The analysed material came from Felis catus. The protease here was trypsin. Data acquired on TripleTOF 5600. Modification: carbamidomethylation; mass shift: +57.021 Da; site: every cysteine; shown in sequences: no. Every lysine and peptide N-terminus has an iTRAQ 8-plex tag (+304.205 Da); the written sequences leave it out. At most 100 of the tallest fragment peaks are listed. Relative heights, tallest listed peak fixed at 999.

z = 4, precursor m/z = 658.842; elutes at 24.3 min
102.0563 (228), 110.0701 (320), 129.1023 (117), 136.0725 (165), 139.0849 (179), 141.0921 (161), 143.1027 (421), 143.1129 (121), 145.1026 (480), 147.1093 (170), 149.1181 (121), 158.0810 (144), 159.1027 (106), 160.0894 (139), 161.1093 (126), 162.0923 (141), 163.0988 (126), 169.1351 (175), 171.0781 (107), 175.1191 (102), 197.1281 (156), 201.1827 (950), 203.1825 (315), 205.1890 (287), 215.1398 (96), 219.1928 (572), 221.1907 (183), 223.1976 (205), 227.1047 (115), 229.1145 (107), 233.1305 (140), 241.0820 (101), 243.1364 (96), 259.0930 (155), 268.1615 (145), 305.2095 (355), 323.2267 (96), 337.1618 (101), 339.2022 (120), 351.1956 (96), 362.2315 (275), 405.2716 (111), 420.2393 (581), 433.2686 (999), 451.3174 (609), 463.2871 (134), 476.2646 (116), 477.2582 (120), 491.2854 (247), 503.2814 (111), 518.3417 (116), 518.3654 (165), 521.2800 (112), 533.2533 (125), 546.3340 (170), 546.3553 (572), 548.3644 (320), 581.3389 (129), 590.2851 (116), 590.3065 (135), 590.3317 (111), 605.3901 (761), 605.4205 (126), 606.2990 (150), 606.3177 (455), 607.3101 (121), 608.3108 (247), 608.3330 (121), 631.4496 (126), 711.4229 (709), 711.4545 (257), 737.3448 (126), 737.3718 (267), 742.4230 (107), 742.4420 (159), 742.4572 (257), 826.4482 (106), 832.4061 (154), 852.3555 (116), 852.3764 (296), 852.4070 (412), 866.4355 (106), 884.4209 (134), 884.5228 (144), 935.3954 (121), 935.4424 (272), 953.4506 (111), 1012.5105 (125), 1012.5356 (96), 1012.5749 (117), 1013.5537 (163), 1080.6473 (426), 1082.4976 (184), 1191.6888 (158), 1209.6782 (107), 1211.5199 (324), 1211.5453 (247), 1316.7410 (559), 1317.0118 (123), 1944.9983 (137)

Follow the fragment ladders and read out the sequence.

In neutral form, the 4+ precursor at m/z 658.842 has a mass of 2631.339 Da.

The y series is read from the C-terminus and starts from water plus a proton (19.018):
y1 451.3174: +432.2996 = K(+304.21)
y2 548.3644: +97.0470 = P
y3 605.3901: +57.0257 = G
y4 742.4572: +137.0671 = H
y6 884.5228: +142.0656 = a gap consistent with A + A
y8 1080.6473: +196.1245 = possibly P + V (order not shown)
y9 1209.6782: +129.0309 = E
Final y -> MH+: 1422.67 = a gap of unknown composition

b ions in order from the N-terminus, measured from a proton (1.007):
b1 420.2393: +419.2320 = D with the terminal +304.21
b2 521.2800: +101.0407 = T
b3 608.3108: +87.0308 = S
b4 737.3718: +129.0610 = E
b6 953.4506: +216.0788 = possibly D + T, or E + S (order not shown)
b7 1082.4976: +129.0470 = E

b 1082.4976 plus y 1209.6782 differs from the neutral mass plus two protons by 341.18 = a gap of unknown composition

What the steps support is DTSE(216.0788 Da)E(341.18 Da)E(196.1245 Da)(142.0656 Da)HGPK; they leave the rest open.

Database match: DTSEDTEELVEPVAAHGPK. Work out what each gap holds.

The gap of 216.0788 is DT, calculated 216.075.
The gap of 341.18 is ELV, calculated 341.195.
The gap of 196.1245 is PV, calculated 196.121.
The gap of 142.0656 is AA, calculated 142.074.
Calculated mass 2631.349 Da; observed 2631.339 Da.

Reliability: 99%
Peak identities: y1 at 451.3174 | y2 at 548.3644 | y3 at 605.3901 | y4 at 742.4572 | y6 at 884.5228 | y8 at 1080.6473 | y9 at 1209.6782 | y11^2 at 711.4229 | b1 at 420.2393 | b2 at 521.2800 | b3 at 608.3108 | b4 at 737.3718 | b5 at 852.3764 | b6 at 953.4506 | b7 at 1082.4976 | b8 at 1211.5199 | y9-18 at 1191.6888 | b2-18 at 503.2814 | b3-18 at 590.3065 | b6-18 at 935.4424 | int AAHG at 337.1618 | int PVAA at 339.2022 | immonium E at 102.0563 | immonium H at 110.0701 | cleaved tag at 305.2095